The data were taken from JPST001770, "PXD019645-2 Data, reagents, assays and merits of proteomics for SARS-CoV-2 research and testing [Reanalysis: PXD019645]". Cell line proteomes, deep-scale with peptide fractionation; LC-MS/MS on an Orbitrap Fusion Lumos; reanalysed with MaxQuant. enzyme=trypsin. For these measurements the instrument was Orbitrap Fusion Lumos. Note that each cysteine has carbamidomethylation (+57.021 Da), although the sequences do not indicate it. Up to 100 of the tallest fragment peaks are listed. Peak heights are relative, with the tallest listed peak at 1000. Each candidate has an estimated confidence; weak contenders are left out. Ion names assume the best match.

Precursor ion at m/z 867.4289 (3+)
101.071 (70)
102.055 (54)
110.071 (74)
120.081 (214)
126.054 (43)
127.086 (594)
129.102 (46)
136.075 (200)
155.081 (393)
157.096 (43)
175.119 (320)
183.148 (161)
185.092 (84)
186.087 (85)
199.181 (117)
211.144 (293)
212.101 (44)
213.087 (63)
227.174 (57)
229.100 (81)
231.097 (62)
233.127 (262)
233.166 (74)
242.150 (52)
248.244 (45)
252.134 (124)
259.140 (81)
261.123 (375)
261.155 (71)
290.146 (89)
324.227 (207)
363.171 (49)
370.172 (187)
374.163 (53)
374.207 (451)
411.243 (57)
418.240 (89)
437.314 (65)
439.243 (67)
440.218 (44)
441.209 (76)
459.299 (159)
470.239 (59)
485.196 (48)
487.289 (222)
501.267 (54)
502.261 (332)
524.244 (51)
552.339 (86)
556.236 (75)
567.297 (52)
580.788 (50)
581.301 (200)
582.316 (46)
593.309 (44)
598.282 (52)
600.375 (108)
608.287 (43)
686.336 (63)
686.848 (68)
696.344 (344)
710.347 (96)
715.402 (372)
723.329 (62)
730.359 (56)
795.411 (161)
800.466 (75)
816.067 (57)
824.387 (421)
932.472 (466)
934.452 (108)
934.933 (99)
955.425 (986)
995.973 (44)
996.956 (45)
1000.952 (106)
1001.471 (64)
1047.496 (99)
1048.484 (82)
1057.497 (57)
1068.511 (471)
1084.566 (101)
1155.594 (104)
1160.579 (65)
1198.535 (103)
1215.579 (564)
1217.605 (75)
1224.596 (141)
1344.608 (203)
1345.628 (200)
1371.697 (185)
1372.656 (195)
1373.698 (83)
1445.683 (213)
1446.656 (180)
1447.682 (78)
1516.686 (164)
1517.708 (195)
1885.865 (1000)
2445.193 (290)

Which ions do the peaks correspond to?
175.119 -> y1, 290.146 -> y2, 418.240 -> y3, 581.301 -> y4, 710.347 -> y5, 824.387 -> y6, 955.425 -> y7, 1068.511 -> y8, 1215.579 -> y9, 608.287 -> y9++, 1344.608 -> y10, 1445.683 -> y11, 723.329 -> y11++, 1516.686 -> y12, 1885.865 -> y16, 1000.952 -> y17++, 1057.497 -> y18++, 261.123 -> b2, 374.207 -> b3, 487.289 -> b4, 600.375 -> b5, 715.402 -> b6, 1084.566 -> b10, 1155.594 -> b11, 1198.535 -> y9-NH3, 934.933 -> y16-NH3++, 1048.484 -> y18-H2O++, 233.127 -> a2, 157.096 -> int PS-CO, 183.148 -> int PL-CO, 185.092 -> int PS, 186.087 -> int GQ, 199.181 -> int LI-CO, 211.144 -> int PL, 213.087 -> int DP, 227.174 -> int LI, 231.097 -> int TE, 324.227 -> int PLI, 370.172 -> int PSGQ, 437.314 -> int PLII, 441.209 -> int PSGQA, 552.339 -> int PLIID, 101.071 -> Imm-Q, 102.055 -> Imm-E, 120.081 -> Imm-F, 136.075 -> Imm-Y

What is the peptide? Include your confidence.
YPLIIDPSGQATEFIMNEYKDR
Probability correct: 99%

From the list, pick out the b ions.
b2, b3, b4, b5, b6, b10 and b11.

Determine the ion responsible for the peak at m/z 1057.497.
m/z 1057.497 is y18++: the last 18 residues (IDPSGQATEFIMNEYKDR), charge 2+.

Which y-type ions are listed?
y1, y2, y3, y4, y5, y6, y7, y8, y9, y10, y11, y12, y16, y17 and y18.